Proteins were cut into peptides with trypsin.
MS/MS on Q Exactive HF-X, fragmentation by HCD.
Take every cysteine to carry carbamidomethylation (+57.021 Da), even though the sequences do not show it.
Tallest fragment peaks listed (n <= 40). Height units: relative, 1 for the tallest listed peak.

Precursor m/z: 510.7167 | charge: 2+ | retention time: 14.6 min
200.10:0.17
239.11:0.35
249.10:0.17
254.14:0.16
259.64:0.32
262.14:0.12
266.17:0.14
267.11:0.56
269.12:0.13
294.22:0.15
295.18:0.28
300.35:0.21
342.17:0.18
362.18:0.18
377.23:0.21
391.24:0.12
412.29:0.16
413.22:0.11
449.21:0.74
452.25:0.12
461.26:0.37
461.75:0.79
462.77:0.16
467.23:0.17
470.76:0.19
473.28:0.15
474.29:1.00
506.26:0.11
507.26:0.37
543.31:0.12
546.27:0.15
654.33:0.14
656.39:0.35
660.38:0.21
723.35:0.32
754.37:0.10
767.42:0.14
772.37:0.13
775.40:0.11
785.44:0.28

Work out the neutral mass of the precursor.
Take the m/z, subtract 1.00728, multiply what remains by 2, and you get 1019.419 Da.

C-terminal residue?
Residue: arginine (R).

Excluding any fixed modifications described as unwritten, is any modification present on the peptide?
Yes, the peptide is modified: phosphorylation on S3 and a heavy SILAC label on R8.

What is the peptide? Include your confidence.
AQS(+79.97)FPDNR(+6.02) 99%

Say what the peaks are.
b2 200.10
y4++ 254.14
b3-H3PO4 269.12
y2 295.18
y6-H3PO4++ 362.18
y4 507.26
y5 654.33
y6-H3PO4 723.35

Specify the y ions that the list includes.
y2, y4 and y5.

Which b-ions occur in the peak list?
b2.